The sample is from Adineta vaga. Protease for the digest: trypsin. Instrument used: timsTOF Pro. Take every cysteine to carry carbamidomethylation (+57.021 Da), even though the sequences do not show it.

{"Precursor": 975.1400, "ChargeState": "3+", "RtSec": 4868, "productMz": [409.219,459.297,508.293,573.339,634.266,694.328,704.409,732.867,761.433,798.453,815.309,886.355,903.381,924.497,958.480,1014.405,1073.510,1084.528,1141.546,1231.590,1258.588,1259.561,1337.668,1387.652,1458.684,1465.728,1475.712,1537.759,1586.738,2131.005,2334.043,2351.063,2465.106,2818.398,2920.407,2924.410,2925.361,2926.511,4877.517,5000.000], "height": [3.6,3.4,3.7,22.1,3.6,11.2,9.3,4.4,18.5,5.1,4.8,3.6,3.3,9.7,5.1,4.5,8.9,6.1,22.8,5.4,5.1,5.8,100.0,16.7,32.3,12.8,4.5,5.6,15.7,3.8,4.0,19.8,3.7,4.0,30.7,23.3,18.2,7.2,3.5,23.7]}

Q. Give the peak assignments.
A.
- y3 +AYR, 409.219
- y4 +V, 508.293
- y6 +PV, 704.409
- y7 +G, 761.433
- y8 +Y, 924.497
- y9 +C, 1084.528
- y10 +G, 1141.546
- y12 +PV, 1337.668
- y13 +Q, 1465.728
- y20, 2351.063
- y21 +N, 2465.106
- b4, 459.297
- b5 +N, 573.339
- b7 +PQ, 798.453
- b8 +C, 958.480
- b9 +D, 1073.510
- b11 +WQ, 1387.652
- b12 +A, 1458.684
- b13 +Q, 1586.738
- y20-NH3, 2334.043
- int PVGCYG, 634.266
- int PQCDWQ, 815.309

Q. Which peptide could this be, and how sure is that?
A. IVVFNPQCDWQAQPVGCYGPVVAYR
Probability correct: 99%
Other candidates: none in contention

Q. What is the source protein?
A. Carboxypeptidase Q (EDS130_LOCUS18520, A0A813UN22, Adineta ricciae), residues 156 to 180; it is shared, with other genes numbering 1.